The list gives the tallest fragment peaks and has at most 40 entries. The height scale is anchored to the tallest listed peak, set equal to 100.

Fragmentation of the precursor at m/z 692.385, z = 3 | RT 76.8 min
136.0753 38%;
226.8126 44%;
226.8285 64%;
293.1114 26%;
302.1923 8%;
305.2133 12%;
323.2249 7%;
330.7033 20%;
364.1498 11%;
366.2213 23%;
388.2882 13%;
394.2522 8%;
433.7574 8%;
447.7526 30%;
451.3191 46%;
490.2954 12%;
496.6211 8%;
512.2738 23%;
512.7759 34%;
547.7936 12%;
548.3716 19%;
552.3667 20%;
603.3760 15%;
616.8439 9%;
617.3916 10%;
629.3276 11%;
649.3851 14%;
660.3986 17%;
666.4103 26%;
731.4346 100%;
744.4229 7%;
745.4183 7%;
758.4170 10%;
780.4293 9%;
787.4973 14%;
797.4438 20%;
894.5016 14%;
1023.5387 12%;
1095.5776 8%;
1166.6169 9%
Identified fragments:
ion	m/z
b5	731.4346
y1	451.3191
Imm-Y	136.0753
y3	666.4103
YE internal	293.1114
y4	797.4438
y2	552.3667
b4	660.3986
b3	603.3760
b6	894.5016
y3-NH3	649.3851
tag ion	305.2133
b2	490.2954
b7	1023.5387
AYE internal	364.1498
y4-NH3	780.4293
Ranking: {"[TMTpro]-GQIGAYEAALMNTK[TMTpro]": "99%"}
PTMs: a TMTpro tag on the N-terminus and a TMTpro tag on K14; Calculated mass: 2074.1378 Da; Intensity explained: 49%; Precursor neutral mass: 2074.133 Da; Residues whose order the peaks leave open: G1-Q2, A8-L10

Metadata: Protease: trypsin. Note that the instrument was Orbitrap Fusion Lumos.